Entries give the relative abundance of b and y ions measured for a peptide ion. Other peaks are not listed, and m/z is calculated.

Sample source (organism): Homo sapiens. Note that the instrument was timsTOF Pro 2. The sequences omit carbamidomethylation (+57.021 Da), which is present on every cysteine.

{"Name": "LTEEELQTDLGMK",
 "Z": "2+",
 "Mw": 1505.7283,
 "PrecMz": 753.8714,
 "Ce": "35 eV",
 "mz_values": [215.139, 278.153, 335.175, 344.182, 448.259, 473.224, 563.286, 602.267, 664.333, 715.351, 792.392, 843.409, 905.476, 944.457, 1034.519, 1059.484, 1163.561, 1172.568, 1229.590, 1292.604, 1360.630, 1393.651],
 "intensity_values": [440, 166, 671, 483, 215, 548, 183, 999, 956, 951, 660, 301, 763, 204, 601, 59, 322, 226, 247, 107, 150, 145],
 "ann": ["b2", "y2", "y3", "b3", "y4", "b4", "y5", "b5", "y6", "b6", "y7", "b7", "y8", "b8", "y9", "b9", "y10", "b10", "b11", "y11", "b12", "y12"]}

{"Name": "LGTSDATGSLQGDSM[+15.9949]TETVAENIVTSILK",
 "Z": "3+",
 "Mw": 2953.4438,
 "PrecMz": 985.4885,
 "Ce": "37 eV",
 "mz_values": [260.197, 373.281, 460.313, 545.257, 561.361, 593.856, 644.380, 646.304, 660.429, 703.326, 759.425, 773.513, 790.358, 887.556, 903.442, 1016.599, 1031.500, 1087.636, 1186.704, 1287.752, 1416.794],
 "intensity_values": [318, 336, 672, 644, 999, 747, 579, 523, 850, 570, 812, 383, 448, 654, 467, 654, 373, 654, 439, 233, 373],
 "ann": ["y2", "y3", "y4", "b6", "y5", "y11 2+", "y12 2+", "b7", "y6", "b8", "y14 2+", "y7", "b9", "y8", "b10", "y9", "b11", "y10", "y11", "y12", "y13"]}

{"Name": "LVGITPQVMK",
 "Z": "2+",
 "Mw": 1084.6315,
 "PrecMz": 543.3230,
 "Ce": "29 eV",
 "mz_values": [270.181, 377.222, 484.313, 505.280, 602.333, 703.381, 808.493, 816.465, 873.486, 939.533, 972.555],
 "intensity_values": [288, 216, 192, 272, 340, 899, 212, 743, 999, 196, 284],
 "ann": ["b3", "y3", "b5", "y4", "y5", "y6", "b8", "y7", "y8", "b9", "y9"]}

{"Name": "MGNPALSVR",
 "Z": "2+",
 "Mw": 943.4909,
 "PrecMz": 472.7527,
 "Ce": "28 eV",
 "mz_values": [274.187, 303.112, 361.219, 400.165, 471.202, 474.303, 545.341, 642.393, 756.436, 770.387, 813.458],
 "intensity_values": [261, 477, 279, 137, 164, 296, 168, 999, 380, 177, 508],
 "ann": ["y2", "b3", "y3", "b4", "b5", "y4", "y5", "y6", "y7", "b8", "y8"]}

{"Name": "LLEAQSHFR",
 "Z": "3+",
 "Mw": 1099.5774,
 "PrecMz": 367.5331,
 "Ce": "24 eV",
 "mz_values": [227.175, 273.643, 322.187, 373.191, 437.712, 459.246, 494.254, 546.278, 674.337, 745.374, 874.417],
 "intensity_values": [329, 500, 218, 555, 538, 265, 359, 999, 529, 683, 602],
 "ann": ["b2", "y4 2+", "y2", "y6 2+", "y7 2+", "y3", "y8 2+", "y4", "y5", "y6", "y7"]}

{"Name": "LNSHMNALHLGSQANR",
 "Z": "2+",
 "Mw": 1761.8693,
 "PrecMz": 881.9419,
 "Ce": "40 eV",
 "mz_values": [315.166, 488.258, 632.311, 745.395, 768.346, 881.430, 882.454, 995.538, 1018.489, 1066.575, 1131.573, 1180.618, 1448.718],
 "intensity_values": [263, 158, 158, 329, 88, 184, 999, 158, 245, 92, 53, 180, 105],
 "ann": ["b3", "y4", "y6", "y7", "b7", "b8", "y8", "y9", "b9", "y10", "b10", "y11", "y13"]}

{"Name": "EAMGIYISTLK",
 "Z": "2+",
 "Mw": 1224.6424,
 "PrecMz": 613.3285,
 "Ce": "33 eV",
 "mz_values": [201.087, 332.127, 361.245, 389.149, 448.277, 502.233, 561.361, 665.296, 724.424, 837.508, 894.529, 966.460, 1025.570, 1096.607],
 "intensity_values": [106, 41, 53, 105, 231, 47, 99, 81, 999, 199, 523, 41, 232, 85],
 "ann": ["b2", "b3", "y3", "b4", "y4", "b5", "y5", "b6", "y6", "y7", "y8", "b9", "y9", "y10"]}

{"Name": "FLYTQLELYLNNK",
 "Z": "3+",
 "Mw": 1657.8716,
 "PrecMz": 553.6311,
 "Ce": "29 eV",
 "mz_values": [261.156, 261.160, 618.335, 651.346, 699.867, 756.409, 766.413, 895.456, 1235.663],
 "intensity_values": [346, 421, 320, 804, 999, 798, 364, 126, 182],
 "ann": ["y2", "b2", "y10 2+", "y5", "y11 2+", "y12 2+", "b6", "b7", "y10"]}

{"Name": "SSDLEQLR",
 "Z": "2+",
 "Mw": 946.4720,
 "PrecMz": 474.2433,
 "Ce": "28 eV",
 "mz_values": [288.203, 290.098, 416.262, 532.225, 545.304, 658.388, 660.284, 773.415, 860.447],
 "intensity_values": [279, 299, 401, 220, 279, 563, 558, 999, 250],
 "ann": ["y2", "b3", "y3", "b5", "y4", "y5", "b6", "y6", "y7"]}

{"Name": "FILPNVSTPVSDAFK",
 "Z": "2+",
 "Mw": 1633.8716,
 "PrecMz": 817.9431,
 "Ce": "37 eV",
 "mz_values": [261.160, 294.181, 374.244, 471.297, 480.245, 567.277, 585.340, 666.346, 684.408, 763.398, 771.440, 864.446, 872.488, 951.478, 969.540, 1050.547, 1068.609, 1164.589, 1261.642, 1341.705, 1374.726],
 "intensity_values": [960, 472, 604, 93, 488, 302, 488, 496, 999, 589, 519, 403, 263, 891, 534, 558, 248, 163, 395, 380, 550],
 "ann": ["b2", "y2", "b3", "b4", "y4", "y5", "b5", "y6", "b6", "y7", "b7", "y8", "b8", "y9", "b9", "y10", "b10", "y11", "y12", "b13", "y13"]}

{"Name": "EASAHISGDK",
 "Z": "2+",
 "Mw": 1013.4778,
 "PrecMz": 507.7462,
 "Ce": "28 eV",
 "mz_values": [359.156, 406.193, 496.215, 519.277, 609.299, 656.336, 696.331, 727.373, 753.353, 814.405, 868.380, 885.442],
 "intensity_values": [352, 250, 280, 408, 433, 260, 336, 280, 219, 999, 143, 658],
 "ann": ["b4", "y4", "b5", "y5", "b6", "y6", "b7", "y7", "b8", "y8", "b9", "y9"]}

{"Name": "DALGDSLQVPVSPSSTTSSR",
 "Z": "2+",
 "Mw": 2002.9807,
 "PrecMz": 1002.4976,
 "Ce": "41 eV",
 "mz_values": [262.151, 300.155, 450.231, 472.204, 551.278, 559.236, 672.320, 725.342, 800.378, 822.395, 899.447, 909.427, 1008.496, 1095.568, 1105.548, 1182.600, 1204.617, 1332.675, 1445.759],
 "intensity_values": [324, 324, 295, 295, 142, 312, 551, 255, 335, 392, 601, 74, 295, 250, 999, 324, 193, 272, 114],
 "ann": ["y2", "b3", "y4", "b5", "y5", "b6", "b7", "y7", "b8", "y8", "b9", "y9", "y10", "b11", "y11", "b12", "y12", "y13", "y14"]}

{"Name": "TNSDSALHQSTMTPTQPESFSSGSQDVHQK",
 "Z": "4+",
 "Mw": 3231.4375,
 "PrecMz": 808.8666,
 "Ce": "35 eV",
 "mz_values": [216.098, 275.171, 412.230, 418.157, 511.299, 536.755, 571.757, 610.289, 626.326, 637.278, 687.801, 689.310, 718.326, 736.328, 754.384, 766.852, 786.852, 826.369, 841.416, 850.881, 881.406, 898.438, 899.407, 929.932, 954.428, 980.456, 985.470, 1007.445, 1041.460, 1072.502, 1096.500, 1124.495, 1140.016, 1142.507, 1204.045, 1219.570, 1273.548, 1306.602, 1374.595, 1572.696],
 "intensity_values": [207, 185, 198, 283, 432, 198, 405, 158, 189, 513, 351, 239, 279, 513, 126, 999, 270, 103, 279, 261, 414, 234, 279, 630, 257, 554, 158, 158, 130, 243, 243, 153, 185, 158, 135, 122, 166, 59, 108, 50],
 "ann": ["b2", "y2", "y3", "b4", "y4", "y10 2+", "b11 2+", "y11 2+", "y5", "b12 2+", "b13 2+", "b7", "y13 2+", "b14 2+", "y6", "y14 2+", "b15 2+", "b8", "y7", "b16 2+", "y16 2+", "y8", "b17 2+", "y17 2+", "b9", "y18 2+", "y9", "b19 2+", "b10", "y10", "y20 2+", "b21 2+", "y21 2+", "b11", "y22 2+", "y11", "b12", "y12", "b13", "b15"]}

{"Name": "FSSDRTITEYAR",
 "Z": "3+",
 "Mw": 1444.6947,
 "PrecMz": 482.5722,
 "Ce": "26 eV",
 "mz_values": [235.108, 409.219, 427.224, 505.275, 538.262, 562.788, 593.268, 606.304, 639.310, 649.820, 694.315, 752.394, 807.400, 853.441, 908.447, 1037.490],
 "intensity_values": [30, 97, 73, 76, 108, 99, 73, 460, 287, 999, 68, 53, 50, 73, 57, 154],
 "ann": ["b2", "y3", "y7 2+", "y8 2+", "y4", "y9 2+", "b5", "y10 2+", "y5", "y11 2+", "b6", "y6", "b7", "y7", "b8", "b9"]}